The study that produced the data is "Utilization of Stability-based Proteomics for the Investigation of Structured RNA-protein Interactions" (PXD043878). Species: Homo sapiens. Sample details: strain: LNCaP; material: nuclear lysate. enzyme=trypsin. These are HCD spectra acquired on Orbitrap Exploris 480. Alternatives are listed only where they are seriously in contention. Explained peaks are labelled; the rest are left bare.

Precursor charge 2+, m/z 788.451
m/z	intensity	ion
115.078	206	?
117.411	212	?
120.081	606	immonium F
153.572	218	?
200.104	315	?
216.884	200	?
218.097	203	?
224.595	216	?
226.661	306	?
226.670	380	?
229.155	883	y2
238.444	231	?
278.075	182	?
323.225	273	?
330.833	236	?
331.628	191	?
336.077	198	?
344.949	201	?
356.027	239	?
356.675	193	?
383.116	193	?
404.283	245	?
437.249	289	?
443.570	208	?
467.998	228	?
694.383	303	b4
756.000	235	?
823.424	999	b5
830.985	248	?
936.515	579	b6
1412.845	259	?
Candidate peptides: {"[TMTpro]-QGFGELLQAVPL": "toss-up, 60%", "another sequence or form": "toss-up, 40%"}
Neutral mass: 1574.887 Da